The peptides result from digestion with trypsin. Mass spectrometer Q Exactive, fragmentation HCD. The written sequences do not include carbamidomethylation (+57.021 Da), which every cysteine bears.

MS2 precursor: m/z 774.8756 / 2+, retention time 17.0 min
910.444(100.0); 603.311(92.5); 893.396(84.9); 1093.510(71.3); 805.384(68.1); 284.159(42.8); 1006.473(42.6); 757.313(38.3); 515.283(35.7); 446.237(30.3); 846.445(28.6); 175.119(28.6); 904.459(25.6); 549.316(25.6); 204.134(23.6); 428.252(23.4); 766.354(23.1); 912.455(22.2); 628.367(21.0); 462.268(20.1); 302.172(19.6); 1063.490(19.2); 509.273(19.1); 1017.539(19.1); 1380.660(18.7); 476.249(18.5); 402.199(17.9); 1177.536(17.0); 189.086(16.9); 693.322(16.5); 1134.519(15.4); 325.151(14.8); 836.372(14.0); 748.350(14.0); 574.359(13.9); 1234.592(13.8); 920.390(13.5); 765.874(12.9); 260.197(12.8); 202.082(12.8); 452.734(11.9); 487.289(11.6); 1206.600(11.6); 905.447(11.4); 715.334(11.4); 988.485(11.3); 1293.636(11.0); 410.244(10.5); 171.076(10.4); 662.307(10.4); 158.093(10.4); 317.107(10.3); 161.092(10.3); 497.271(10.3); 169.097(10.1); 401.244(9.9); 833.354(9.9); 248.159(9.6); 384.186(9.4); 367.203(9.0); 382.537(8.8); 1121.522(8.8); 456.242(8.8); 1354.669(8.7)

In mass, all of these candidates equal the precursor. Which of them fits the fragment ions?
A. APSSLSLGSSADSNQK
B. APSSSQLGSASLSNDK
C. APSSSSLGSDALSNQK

A, that is, APSSLSLGSSADSNQK.

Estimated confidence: almost certain, 99%
Explained peaks: 893.396 = y9, 1093.510 = y11, 1006.473 = y10, 428.252 = a5, 766.354 = precursor-NH3++, 1380.660 = y14, 476.249 = y4, 325.151 = b4-H2O, 836.372 = y8, 765.874 = precursor-H2O++, 1206.600 = y12, 988.485 = y10-H2O, 1293.636 = y13, 662.307 = y6, 317.107 = DSN internal, 169.097 = b2, 456.242 = b5